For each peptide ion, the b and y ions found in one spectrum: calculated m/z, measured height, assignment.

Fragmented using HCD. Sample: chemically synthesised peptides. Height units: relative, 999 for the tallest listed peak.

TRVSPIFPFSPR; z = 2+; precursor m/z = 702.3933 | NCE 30
	175.119, int 360 <y1>
	258.156, int 330 <b2>
	272.172, int 300 <y2>
	357.224, int 80 <b3>
	444.257, int 70 <b4>
	449.761, int 190 <b8^2+>
	480.769, int 160 <y8^2+>
	506.272, int 50 <y4>
	524.285, int 60 <y9^2+>
	603.325, int 539 <y5>
	651.870, int 160 <y11^2+>
	654.393, int 290 <b6>
	750.393, int 410 <y6>
	801.462, int 999 <b7>
	863.477, int 60 <y7>
	960.530, int 969 <y8>
	1045.583, int 220 <b9>
	1047.562, int 709 <y9>
	1132.615, int 549 <b10>
	1146.631, int 869 <y10>

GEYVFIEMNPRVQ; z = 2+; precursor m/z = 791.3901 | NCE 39
	147.076, int 440 <y1>
	187.071, int 500 <b2>
	246.145, int 60 <y2>
	350.135, int 659 <b3>
	449.203, int 80 <b4>
	499.299, int 579 <y4>
	613.342, int 270 <y5>
	744.382, int 589 <y6>
	873.425, int 729 <y7>
	986.509, int 739 <y8>
	1133.577, int 999 <y9>
	1232.646, int 130 <y10>

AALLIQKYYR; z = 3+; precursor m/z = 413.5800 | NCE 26
	143.081, int 220 <b2>
	175.119, int 50 <y1>
	256.166, int 70 <b3>
	315.174, int 10 <y4^2+>
	338.182, int 70 <y2>
	369.250, int 20 <b4>
	379.203, int 80 <y5^2+>
	435.745, int 470 <y6^2+>
	492.287, int 659 <y7^2+>
	501.246, int 220 <y3>
	548.829, int 999 <y8^2+>
	584.348, int 519 <y9^2+>
	629.341, int 340 <y4>
	757.399, int 509 <y5>
	870.483, int 380 <y6>
	983.567, int 90 <y7>

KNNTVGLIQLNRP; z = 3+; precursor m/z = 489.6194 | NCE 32
	116.071, int 120 <y1>
	243.145, int 20 <b2>
	250.153, int 20 <y4^2+>
	272.172, int 60 <y2>
	307.666, int 40 <b6^2+>
	314.182, int 40 <y5^2+>
	357.188, int 20 <b3>
	364.208, int 20 <b7^2+>
	370.724, int 40 <y6^2+>
	386.215, int 380 <y3>
	458.236, int 80 <b4>
	499.299, int 739 <y4>
	557.304, int 60 <b5>
	614.326, int 370 <b6>
	627.357, int 999 <y5>
	676.394, int 20 <b12^2+>
	727.410, int 569 <b7>
	740.441, int 160 <y6>
	840.494, int 80 <b8>
	910.547, int 50 <y8>
	968.552, int 20 <b9>

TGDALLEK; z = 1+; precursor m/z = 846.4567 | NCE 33
	147.113, int 220 <y1>
	159.076, int 60 <b2>
	274.103, int 669 <b3>
	276.155, int 300 <y2>
	345.140, int 999 <b4>
	389.239, int 659 <y3>
	458.225, int 849 <b5>
	502.324, int 220 <y4>
	571.309, int 220 <b6>
	573.361, int 280 <y5>
	688.388, int 70 <y6>
	700.351, int 90 <b7>
	745.409, int 50 <y7>

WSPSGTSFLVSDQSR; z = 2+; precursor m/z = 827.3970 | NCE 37
	175.119, int 230 <y1>
	262.151, int 90 <y2>
	274.119, int 120 <b2>
	390.210, int 999 <y3>
	505.237, int 150 <y4>
	515.225, int 20 <b5>
	592.269, int 909 <y5>
	690.841, int 100 <y13^2+>
	691.337, int 949 <y6>
	804.421, int 939 <y7>
	951.489, int 759 <y8>
	1038.521, int 899 <y9>
	1139.569, int 310 <y10>
	1196.591, int 629 <y11>
	1283.623, int 829 <y12>
	1380.675, int 579 <y13>
	1467.707, int 110 <y14>

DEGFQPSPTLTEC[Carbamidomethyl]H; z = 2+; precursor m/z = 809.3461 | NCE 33
	156.077, int 240 <y1>
	245.077, int 480 <b2>
	302.098, int 999 <b3>
	316.107, int 210 <y2>
	429.195, int 90 <y7^2+>
	445.150, int 130 <y3>
	449.167, int 240 <b4>
	472.711, int 20 <y8^2+>
	521.237, int 30 <y9^2+>
	546.198, int 310 <y4>
	577.225, int 50 <b5>
	659.282, int 120 <y5>
	760.329, int 50 <y6>
	857.382, int 370 <y7>
	944.414, int 90 <y8>
	1041.467, int 679 <y9>

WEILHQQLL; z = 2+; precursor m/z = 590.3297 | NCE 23
	132.102, int 180 <y1>
	245.186, int 440 <y2>
	316.129, int 709 <b2>
	373.245, int 40 <y3>
	404.211, int 50 <b6^2+>
	429.213, int 180 <b3>
	432.769, int 20 <y7^2+>
	468.240, int 999 <b7^2+>
	501.303, int 70 <y4>
	524.782, int 969 <b8^2+>
	542.297, int 50 <b4>
	638.362, int 250 <y5>
	679.356, int 110 <b5>
	751.446, int 240 <y6>
	807.415, int 130 <b6>
	864.530, int 749 <y7>
	935.473, int 869 <b7>
	993.573, int 250 <y8>
	1048.557, int 290 <b8>

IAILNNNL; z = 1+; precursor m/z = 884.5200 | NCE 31
	185.128, int 509 <b2>
	246.145, int 120 <y2>
	298.213, int 999 <b3>
	360.188, int 140 <y3>
	411.297, int 130 <b4>
	474.231, int 180 <y4>
	525.340, int 100 <b5>
	587.315, int 100 <y5>
	639.382, int 100 <b6>
	700.399, int 40 <y6>
	753.425, int 60 <b7>